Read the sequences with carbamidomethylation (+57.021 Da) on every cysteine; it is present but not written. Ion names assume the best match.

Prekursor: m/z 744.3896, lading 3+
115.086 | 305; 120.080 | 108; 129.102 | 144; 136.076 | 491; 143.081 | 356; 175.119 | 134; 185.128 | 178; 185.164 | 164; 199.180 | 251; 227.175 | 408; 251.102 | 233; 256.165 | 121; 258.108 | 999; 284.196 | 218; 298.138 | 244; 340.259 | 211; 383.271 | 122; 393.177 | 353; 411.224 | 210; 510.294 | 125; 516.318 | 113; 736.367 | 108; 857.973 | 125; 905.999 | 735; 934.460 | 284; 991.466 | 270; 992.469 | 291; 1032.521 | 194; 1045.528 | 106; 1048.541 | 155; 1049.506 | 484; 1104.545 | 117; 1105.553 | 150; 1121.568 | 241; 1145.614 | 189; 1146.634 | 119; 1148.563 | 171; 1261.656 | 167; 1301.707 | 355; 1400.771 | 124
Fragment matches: 516.318 [y6+], 1145.614 [y12+], 1301.707 [y14+ +GV], 1400.771 [y15+ +V], 905.999 [y19++], 143.081 [b2+ +AA], 258.108 [b3+ +D], 129.102 [y1-H2O+], 115.086 [a2+], 256.165 [internal VGV], 298.138 [internal PAE], 411.224 [internal PAEI], 510.294 [internal PAEIV], 136.076 [Imm-Y]
Top hit: AADYPAEIVGVISDKADAGGLAK [0.90]
Modifications: none; Monoisotopic mass: 2230.1481 Da; Bonds covered: 7 of 22; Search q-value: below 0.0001; Stretches of unproven order: P5-I8, G10-V11, I12-D17, A18-K23
Likely interfering peptide: IILVDGEFAGAINR (2+, m/z 744.42): 175.119 [y1+], 227.175 [b2+], 340.259 [b3+], 1049.506 [y10+], 1148.563 [y11+], 1261.656 [y12+]

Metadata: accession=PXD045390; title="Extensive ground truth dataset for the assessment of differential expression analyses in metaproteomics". The protein sample was treated with trypsin for digestion. Instrument: Orbitrap Exploris 480 (fragmentation by HCD).